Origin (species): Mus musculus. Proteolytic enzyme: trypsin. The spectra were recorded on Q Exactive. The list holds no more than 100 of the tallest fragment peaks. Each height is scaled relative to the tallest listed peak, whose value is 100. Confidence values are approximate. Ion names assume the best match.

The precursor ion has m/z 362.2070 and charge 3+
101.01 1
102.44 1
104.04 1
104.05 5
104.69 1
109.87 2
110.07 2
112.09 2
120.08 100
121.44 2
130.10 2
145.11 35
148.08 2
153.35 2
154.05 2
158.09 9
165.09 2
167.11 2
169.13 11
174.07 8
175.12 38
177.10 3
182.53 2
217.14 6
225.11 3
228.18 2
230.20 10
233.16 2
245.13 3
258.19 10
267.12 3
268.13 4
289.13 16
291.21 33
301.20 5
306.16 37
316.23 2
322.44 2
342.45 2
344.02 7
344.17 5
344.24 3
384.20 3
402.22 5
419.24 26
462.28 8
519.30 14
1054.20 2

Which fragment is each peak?
m/z 175.12: y1
m/z 306.16: y2
m/z 419.24: y3
m/z 258.19: b1
m/z 462.28: b3
m/z 519.30: b4
m/z 158.09: y1-NH3
m/z 289.13: y2-NH3
m/z 402.22: y3-NH3
m/z 230.20: a1
m/z 217.14: internal LM-CO
m/z 245.13: internal LM
m/z 104.05: M immonium
m/z 112.09: R-NH3 immonium
m/z 120.08: F immonium
m/z 145.11: intact tag

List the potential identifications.
[iTRAQ4plex]-IFGGFLMR
Confidence: confident

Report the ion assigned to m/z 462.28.
It is b3 at m/z 462.28: the first 3 residues (IFG), charge 1+.

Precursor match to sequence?
The error is -2.7 ppm, given a calculated m/z of 362.2080.

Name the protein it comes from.
Acyl-coenzyme A thioesterase 9, mitochondrial (Acot9, Q9R0X4), residues 310 to 317 (other genes whose proteins hold it: 1).

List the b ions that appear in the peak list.
b1, b3 and b4.